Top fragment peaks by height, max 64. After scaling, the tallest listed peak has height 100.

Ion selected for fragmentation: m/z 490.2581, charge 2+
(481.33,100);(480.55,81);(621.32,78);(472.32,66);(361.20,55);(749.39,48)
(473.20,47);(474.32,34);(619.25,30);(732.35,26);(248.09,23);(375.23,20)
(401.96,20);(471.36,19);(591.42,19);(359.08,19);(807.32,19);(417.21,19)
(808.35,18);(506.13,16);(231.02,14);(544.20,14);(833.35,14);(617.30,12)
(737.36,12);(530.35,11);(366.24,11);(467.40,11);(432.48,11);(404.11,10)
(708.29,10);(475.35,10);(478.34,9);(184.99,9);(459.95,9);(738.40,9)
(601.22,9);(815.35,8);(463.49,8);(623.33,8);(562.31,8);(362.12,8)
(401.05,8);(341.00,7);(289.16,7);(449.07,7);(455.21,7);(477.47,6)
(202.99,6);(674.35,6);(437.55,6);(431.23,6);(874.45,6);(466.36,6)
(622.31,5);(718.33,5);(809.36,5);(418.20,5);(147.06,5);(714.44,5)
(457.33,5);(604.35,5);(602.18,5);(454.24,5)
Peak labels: 147.06: y1, 202.99: a2, 231.02: b2, 248.09: y2, 341.00: b3-18, 359.08: b3, 361.20: y3, 362.12: y3 isotope, 375.23: y6^2+, 457.33: y4-17, 474.32: y4, 475.35: y4 isotope, 481.33: p-18^2+, 506.13: b4, 601.22: b5-18, 604.35: y5-17, 619.25: b5, 621.32: y5, 622.31: y5 isotope, 714.44: b6-18, 732.35: b6, 749.39: y6, 815.35: b7-18, 833.35: b7
Best hit: DDQFILTK
Est. probability: 99%
Alternatives: none found
Formula: C44H70N10O15; Calculated monoisotopic mass: 978.5022 Da; Backbone bonds with an ion: 6 of 7

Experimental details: The peptides result from digestion with trypsin. Precursors were fragmented using CID; instrument: LTQ Orbitrap Velos. Fragments were measured at unit resolution, so match them within 0.5 m/z.